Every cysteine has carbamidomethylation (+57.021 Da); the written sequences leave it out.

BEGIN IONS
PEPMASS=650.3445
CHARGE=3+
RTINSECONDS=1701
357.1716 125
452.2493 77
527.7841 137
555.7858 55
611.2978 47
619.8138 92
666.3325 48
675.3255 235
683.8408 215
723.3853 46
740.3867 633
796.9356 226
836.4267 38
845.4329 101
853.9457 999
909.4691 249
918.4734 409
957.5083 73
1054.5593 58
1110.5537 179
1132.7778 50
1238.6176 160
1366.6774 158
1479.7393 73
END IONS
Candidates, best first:
- LENLLQQGSKDRDFSAK 99%
Mods: none | Precursor mass error: +5.3 ppm | Explained intensity: 91%
Identified fragments: 357.1716: b3, 452.2493: y4, 555.7858: y10 2+, 611.2978: y11-NH3 2+, 619.8138: y11 2+, 675.3255: y12-NH3 2+, 683.8408: y12 2+, 723.3853: y6, 740.3867: y13 2+, 796.9356: y14 2+, 845.4329: y15-NH3 2+, 853.9457: y15 2+, 909.4691: y16-H2O 2+, 918.4734: y16 2+, 1110.5537: y10, 1238.6176: y11, 1366.6774: y12, 1479.7393: y13

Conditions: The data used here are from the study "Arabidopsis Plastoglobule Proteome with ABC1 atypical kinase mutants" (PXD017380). This one is from Arabidopsis thaliana. Sample details: strain: Col-0; time: 2.5 weeks growth; medium: soil, 16 hour photoperiod. The protein sample was treated with trypsin for digestion. The instrument used was Q Exactive.